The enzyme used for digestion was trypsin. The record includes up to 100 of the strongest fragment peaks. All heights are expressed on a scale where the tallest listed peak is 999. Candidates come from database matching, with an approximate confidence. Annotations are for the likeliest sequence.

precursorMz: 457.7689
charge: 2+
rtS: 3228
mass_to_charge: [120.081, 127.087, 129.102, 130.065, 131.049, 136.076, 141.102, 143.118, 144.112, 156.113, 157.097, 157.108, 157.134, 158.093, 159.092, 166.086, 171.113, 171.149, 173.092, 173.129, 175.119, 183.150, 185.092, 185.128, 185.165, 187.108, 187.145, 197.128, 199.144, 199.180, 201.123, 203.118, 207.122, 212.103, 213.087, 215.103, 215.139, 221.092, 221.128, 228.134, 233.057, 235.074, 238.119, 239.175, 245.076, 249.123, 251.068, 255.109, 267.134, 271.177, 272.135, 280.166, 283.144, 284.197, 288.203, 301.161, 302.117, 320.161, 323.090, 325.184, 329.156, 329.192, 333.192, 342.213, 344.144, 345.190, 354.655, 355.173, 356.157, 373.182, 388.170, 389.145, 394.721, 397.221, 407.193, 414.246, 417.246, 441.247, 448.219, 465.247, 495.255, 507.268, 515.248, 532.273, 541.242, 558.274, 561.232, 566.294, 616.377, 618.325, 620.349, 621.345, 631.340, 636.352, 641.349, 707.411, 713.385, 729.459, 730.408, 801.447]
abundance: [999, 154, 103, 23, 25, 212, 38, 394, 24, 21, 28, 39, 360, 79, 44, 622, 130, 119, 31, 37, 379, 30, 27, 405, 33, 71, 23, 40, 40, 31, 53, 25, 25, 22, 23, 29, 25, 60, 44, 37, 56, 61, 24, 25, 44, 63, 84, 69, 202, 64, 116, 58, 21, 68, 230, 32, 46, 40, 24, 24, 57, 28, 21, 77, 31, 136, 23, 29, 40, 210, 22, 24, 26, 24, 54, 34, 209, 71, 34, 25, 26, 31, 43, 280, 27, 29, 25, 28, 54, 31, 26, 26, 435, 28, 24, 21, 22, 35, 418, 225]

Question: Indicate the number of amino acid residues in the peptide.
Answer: The peptide is 8 residues long.

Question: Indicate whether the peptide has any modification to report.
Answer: No, none to report.

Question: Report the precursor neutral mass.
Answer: It comes to 913.523 Da, via (m/z − 1.00728) × 2.

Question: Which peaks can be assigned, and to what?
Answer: y1 +R at 175.119; y2 +L at 288.203; y3 +E at 417.246; y4 +D at 532.273; y5 +V at 631.340; y6 +V at 730.408; y7 +A at 801.447; b2 +LA at 185.128; b3 +V at 284.197; y1-H2O at 157.108; y1-NH3 at 158.093; y2-NH3 at 271.177; y4-NH3 at 515.248; y6-NH3 at 713.385; a2 at 157.134; int(VDE) at 344.144

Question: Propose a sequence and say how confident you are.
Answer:
  LAVVDELR, almost certain

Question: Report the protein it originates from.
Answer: Exportin-T (PTSG_00011, F2TV99, Salpingoeca rosetta), residues 268 to 275.

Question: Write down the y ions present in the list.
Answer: y1, y2, y3, y4, y5, y6 and y7.

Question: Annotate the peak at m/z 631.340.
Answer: mz=631.340; ion=y5; description=the last 5 residues (VDELR), charge 1+